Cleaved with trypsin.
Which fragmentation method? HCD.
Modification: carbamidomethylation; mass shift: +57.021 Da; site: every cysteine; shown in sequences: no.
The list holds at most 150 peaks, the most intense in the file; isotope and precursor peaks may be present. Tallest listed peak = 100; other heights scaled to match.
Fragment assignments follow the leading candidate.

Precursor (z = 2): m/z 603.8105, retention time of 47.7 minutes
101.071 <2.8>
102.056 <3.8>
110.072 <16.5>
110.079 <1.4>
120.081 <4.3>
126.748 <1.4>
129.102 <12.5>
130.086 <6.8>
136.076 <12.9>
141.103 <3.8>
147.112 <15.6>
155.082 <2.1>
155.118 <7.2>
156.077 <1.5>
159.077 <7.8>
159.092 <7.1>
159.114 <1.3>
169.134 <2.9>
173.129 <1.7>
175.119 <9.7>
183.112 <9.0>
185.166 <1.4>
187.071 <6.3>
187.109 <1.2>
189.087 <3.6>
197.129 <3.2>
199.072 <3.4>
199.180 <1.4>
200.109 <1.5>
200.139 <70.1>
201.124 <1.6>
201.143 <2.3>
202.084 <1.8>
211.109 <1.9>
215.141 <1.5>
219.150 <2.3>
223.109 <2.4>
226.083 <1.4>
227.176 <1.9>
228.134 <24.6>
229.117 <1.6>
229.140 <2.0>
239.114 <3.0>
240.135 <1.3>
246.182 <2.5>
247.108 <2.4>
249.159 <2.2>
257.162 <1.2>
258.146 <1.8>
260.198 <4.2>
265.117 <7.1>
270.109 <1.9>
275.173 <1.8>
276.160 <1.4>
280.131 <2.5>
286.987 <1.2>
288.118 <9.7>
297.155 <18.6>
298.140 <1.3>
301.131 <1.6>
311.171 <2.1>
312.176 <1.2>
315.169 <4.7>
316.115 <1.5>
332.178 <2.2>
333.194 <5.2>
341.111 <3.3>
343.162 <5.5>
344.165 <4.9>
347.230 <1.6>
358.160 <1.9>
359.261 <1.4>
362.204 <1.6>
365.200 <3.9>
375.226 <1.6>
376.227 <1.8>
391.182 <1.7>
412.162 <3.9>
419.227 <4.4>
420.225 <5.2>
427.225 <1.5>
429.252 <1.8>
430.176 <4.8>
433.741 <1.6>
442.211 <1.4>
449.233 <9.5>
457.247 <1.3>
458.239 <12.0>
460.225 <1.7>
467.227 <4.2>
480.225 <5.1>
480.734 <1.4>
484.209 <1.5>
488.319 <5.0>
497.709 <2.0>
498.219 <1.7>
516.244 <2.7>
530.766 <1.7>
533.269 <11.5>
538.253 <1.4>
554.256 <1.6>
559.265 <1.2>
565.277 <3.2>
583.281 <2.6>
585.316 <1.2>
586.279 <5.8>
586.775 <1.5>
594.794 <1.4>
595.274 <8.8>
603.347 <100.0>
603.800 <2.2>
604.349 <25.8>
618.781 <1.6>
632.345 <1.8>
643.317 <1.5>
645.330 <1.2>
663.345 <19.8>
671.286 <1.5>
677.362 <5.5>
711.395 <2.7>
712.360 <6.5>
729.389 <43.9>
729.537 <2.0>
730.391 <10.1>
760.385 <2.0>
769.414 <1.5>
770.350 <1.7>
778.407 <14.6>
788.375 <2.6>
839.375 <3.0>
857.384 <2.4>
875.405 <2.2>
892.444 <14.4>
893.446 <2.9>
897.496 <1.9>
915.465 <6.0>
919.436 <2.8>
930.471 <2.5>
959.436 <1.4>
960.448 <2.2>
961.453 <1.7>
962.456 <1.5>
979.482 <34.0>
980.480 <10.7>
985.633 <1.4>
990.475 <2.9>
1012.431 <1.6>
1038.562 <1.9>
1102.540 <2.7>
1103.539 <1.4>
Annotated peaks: 101.071 -> imm Q, 129.102 -> y1-H2O, 130.086 -> y1-NH3, 136.076 -> imm Y, 147.112 -> y1, 169.134 -> internal PV-CO, 173.129 -> internal IS-CO, 183.112 -> internal IS-H2O, 197.129 -> internal PV, 200.139 -> a2, 201.124 -> internal IS, 201.143 -> a2 isotope, 211.109 -> b2-NH3, 228.134 -> b2, 229.140 -> b2 isotope, 257.162 -> y2-H2O, 258.146 -> y2-NH3, 275.173 -> y2, 297.155 -> b3-H2O, 298.140 -> b3-NH3, 311.171 -> internal PVN, 315.169 -> b3, 362.204 -> y3, 365.200 -> y7++, 419.227 -> y4, 460.225 -> b4-H2O, 516.244 -> y5-NH3, 533.269 -> y5, 583.281 -> internal PVNGSQ, 594.794 -> parent-H2O++, 632.345 -> y6, 712.360 -> y7-NH3, 729.389 -> y7, 730.391 -> y7 isotope, 892.444 -> y8, 893.446 -> y8 isotope, 979.482 -> y9, 980.480 -> y9 isotope
Interpretation: NISYPVNGSQK, near certain, 99%
Elemental formula: C52H83N15O18
Calculated monoisotopic mass: 1205.6041 Da
Precursor error: +2.0 ppm
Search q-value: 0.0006
Measured neutral mass: 1205.606 Da
Specificity: one end was not made by the enzyme